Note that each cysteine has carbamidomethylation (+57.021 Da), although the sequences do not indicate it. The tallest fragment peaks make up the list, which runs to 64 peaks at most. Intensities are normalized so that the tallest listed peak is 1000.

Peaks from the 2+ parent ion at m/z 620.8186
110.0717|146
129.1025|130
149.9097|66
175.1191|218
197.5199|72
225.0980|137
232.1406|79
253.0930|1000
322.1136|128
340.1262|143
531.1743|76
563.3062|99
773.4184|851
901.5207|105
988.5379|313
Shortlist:
  DHSKPGTTLER	99%
Modified residues: none | Molecular formula: C51H85N17O19 | Calculated mass: 1239.6208 Da | Error: +1.5 ppm | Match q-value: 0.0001 | Source protein: Aldose 1-epimerase family protein (MXAN_5892, Q1CZZ4) | Location: 208-218 | Species: Myxococcus xanthus | Residues the ladder does not order: P5-E10
Peak annotations: {"immonium H": 110.0717, "y1": 175.1191, "a2": 225.0980, "b2": 253.0930, "b3-H2O": 322.1136, "b3": 340.1262, "y10++": 563.3062, "y7": 773.4184, "y8": 901.5207, "y9": 988.5379}

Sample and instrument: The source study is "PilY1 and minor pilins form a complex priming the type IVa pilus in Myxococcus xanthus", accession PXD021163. The sample was sourced from Myxococcus xanthus DK 1622. Sample details: strain: DK1622 derivative. Enzyme used for proteolysis: trypsin. The instrument used was Q Exactive.